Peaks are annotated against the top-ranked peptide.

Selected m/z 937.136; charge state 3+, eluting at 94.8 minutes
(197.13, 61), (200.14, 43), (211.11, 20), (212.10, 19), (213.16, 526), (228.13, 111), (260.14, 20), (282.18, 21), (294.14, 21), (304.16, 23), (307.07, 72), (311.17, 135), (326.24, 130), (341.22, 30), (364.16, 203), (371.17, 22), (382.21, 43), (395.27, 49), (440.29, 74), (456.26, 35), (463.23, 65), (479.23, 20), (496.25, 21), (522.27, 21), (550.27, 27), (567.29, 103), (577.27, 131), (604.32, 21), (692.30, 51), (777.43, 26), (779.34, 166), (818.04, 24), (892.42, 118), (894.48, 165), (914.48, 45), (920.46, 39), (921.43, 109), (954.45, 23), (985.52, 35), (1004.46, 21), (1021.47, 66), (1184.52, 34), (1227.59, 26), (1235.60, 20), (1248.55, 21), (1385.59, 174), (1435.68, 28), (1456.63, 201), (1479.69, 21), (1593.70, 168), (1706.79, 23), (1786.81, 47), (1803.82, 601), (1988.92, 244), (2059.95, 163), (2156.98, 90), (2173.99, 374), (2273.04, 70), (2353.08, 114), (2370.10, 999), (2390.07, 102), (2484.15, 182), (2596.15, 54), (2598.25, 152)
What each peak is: y3 = 364.16, y4 = 463.23, y5 = 577.27, y6 = 692.30, y7 = 779.34, y8 = 892.42, y9 = 1021.47, y10 = 1184.52, y12 = 1385.59, y13 = 1456.63, y14 = 1593.70, y15 = 1706.79, y16 = 1803.82, y18 = 1988.92, y19 = 2059.95, y20 = 2173.99, y21 = 2273.04, y22 = 2370.10, y23 = 2484.15, b2 = 213.16, b3 = 326.24, b4 = 440.29, y16-NH3 = 1786.81, y20-NH3 = 2156.98, y22-NH3 = 2353.08, int PV = 197.13, int LN-CO = 200.14, int NP = 212.10, int LN = 228.13, int NPV = 311.17, int ILN = 341.22, int NAGQ = 371.17, int PVNA = 382.21, int PVNAGQ = 567.29
Call: VILNPVNAGQPLHASNYELSDNVGC[Carbamidomethyl]K - secure
PTMs: carbamidomethylation on C25; Molecular formula: C121H193N35O40S; Calculated mass: 2808.3865 Da; Intensity explained: 81%; Cleavages seen: 20 of 25; Organism: Rattus norvegicus; Measured neutral mass: 2808.386 Da

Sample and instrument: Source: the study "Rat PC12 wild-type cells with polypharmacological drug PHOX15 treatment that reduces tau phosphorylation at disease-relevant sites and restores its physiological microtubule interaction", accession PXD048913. Sample organism: Rattus norvegicus. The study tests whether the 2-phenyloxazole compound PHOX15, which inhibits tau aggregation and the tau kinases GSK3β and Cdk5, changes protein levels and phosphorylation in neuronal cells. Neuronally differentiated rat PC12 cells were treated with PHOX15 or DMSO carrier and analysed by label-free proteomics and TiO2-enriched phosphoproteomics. Proteins were digested with trypsin. The experiment used Q Exactive as its mass spectrometer.